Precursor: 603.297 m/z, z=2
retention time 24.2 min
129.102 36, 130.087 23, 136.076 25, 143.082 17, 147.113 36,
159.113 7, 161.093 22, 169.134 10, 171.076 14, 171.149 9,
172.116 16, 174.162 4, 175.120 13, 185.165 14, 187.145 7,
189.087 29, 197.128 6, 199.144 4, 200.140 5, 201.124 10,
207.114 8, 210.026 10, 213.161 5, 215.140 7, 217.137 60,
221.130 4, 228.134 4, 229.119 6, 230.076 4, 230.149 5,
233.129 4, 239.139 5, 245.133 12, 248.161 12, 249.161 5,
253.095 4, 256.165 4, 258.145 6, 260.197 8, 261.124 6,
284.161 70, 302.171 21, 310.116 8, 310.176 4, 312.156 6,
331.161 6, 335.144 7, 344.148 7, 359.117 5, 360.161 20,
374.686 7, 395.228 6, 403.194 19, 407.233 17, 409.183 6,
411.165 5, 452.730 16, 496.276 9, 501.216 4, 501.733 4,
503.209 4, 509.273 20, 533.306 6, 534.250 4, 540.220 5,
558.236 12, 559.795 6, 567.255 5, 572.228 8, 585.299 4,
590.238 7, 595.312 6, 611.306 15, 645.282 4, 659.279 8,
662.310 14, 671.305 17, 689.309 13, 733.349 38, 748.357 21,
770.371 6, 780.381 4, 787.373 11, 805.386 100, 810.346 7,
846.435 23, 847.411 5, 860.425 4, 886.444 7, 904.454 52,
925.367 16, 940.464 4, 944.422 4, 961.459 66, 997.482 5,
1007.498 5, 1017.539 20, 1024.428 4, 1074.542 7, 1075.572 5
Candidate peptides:
1. MIDIAQETER (prob. 0.99)
Mods: none; Molecular formula: C49H84N14O19S; Share of listed intensity explained: 20%; Precursor neutral mass: 1204.579 Da; Order not fixed by the main ion series: E7-E9
Annotation: 175.120 is y1 | 217.137 is a2 | 245.133 is b2 | 360.161 is b3 | 534.250 is y4 | 645.282 is y5-NH3 | 662.310 is y5 | 733.349 is y6 | 846.435 is y7 | 944.422 is y8-NH3 | 961.459 is y8 | 1074.542 is y9
Probable second peptide in the scan: STLVGHDTFTK/2 at m/z 603.31, with 147.113 is y1 | 189.087 is b2 | 248.161 is y2 | 302.171 is b3 | 395.228 is y3 | 496.276 is y4 | 611.306 is y5 | 805.386 is y7 | 904.454 is y8 | 1017.539 is y9

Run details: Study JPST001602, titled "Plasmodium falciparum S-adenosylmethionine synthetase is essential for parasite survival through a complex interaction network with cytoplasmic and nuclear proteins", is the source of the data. The sample: organism: Plasmodium falciparum; strain: NF54; extract: streptavidin pull-down of biotinylated proteins; method: nanoLC-MS/MS Orbitrap Exploris 480 DDA positive mode. Protein digestion was performed with trypsin. Note that fragmentation was by HCD.